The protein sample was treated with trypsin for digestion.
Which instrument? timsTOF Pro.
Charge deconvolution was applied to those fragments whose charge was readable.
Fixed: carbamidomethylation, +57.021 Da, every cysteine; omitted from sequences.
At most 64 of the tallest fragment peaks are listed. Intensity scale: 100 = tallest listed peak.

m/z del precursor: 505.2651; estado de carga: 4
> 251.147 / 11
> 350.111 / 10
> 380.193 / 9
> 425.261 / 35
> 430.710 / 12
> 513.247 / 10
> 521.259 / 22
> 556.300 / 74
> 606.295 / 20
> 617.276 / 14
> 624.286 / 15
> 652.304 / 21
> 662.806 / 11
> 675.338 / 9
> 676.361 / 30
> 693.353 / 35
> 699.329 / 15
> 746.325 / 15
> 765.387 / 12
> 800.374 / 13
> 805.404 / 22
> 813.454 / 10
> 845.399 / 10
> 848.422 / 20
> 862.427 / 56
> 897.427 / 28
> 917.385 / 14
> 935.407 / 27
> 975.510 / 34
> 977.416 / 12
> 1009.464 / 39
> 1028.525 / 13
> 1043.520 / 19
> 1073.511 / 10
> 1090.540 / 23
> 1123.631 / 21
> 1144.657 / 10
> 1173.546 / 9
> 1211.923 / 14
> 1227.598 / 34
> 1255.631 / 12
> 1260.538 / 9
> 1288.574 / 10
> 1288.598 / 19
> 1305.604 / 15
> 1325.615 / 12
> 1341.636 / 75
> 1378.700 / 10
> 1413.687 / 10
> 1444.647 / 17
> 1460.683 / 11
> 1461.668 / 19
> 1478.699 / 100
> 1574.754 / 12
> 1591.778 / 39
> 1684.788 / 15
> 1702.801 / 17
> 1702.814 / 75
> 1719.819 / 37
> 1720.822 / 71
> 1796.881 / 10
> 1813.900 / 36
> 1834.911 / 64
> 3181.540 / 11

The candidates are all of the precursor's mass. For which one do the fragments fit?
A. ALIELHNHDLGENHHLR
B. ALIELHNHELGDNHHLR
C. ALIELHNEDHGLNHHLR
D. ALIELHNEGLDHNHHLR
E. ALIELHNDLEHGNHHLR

A - ALIELHNHDLGENHHLR.

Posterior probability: 99%
Ions assigned: 251.147 is int LH, 380.193 is int ELH, 425.261 is y_3+, 662.806 is y_11-NH3++, 676.361 is y_5+, 805.404 is y_6+, 845.399 is y_7-NH3+, 862.427 is y_7+, 975.510 is y_8+, 1043.520 is b_9+, 1073.511 is y_9-NH3+, 1090.540 is y_9+, 1227.598 is y_10+, 1341.636 is y_11+, 1460.683 is y_12-H2O+, 1461.668 is y_12-NH3+, 1478.699 is y_12+, 1574.754 is y_13-NH3+, 1591.778 is y_13+, 1702.814 is y_14-H2O+, 1720.822 is y_14+